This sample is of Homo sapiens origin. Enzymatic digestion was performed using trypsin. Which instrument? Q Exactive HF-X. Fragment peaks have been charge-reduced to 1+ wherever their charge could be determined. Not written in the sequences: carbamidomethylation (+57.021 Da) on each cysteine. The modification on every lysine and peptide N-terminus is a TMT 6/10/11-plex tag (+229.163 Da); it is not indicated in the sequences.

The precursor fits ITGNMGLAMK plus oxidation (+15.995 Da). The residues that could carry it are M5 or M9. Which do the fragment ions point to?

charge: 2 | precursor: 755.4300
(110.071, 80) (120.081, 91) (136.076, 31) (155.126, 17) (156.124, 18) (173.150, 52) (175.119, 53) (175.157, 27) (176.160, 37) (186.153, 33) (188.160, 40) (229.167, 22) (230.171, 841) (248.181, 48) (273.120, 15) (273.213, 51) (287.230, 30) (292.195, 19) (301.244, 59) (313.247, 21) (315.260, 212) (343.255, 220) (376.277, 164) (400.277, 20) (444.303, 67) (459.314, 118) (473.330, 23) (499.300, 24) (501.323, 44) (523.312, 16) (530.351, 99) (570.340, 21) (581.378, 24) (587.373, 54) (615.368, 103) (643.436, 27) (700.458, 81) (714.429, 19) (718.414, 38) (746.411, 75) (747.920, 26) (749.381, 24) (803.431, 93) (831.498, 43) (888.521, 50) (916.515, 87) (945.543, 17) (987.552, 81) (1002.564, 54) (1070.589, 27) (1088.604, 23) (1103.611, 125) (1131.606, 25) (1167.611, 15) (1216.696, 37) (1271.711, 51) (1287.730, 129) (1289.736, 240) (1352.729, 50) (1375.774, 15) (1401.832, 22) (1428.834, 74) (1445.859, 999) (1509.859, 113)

The modification is placed on M9, which gives ITGNMGLAM[+15.9949]K. ion(s): b6 at 803.431, b7 at 916.515 and b8 at 987.552 | fits: M9 | does not fit: M5.

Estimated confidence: high, 99%
Interpreted peaks: cleaved tag at 230.171; b1 at 343.255; a1 at 315.260; y1 at 376.277; y9-CH4SO at 1103.611; y2-CH4SO at 459.314; parent at 1509.859; b4 at 615.368; y3-CH4SO at 530.351; b6 at 803.431; b7 at 916.515; y5-CH4SO at 700.458; b8 at 987.552; b5 at 746.411; b2 at 444.303; a4 at 587.373; y8-CH4SO at 1002.564; a7 at 888.521; b3 at 501.323; y6-CH4SO at 831.498; a5 at 718.414; b9-CH4SO at 1070.589; y4-CH4SO at 643.436; a3 at 473.330; y7-CH4SO at 945.543; y2 at 523.312; int TGN at 273.120; y9 at 1167.611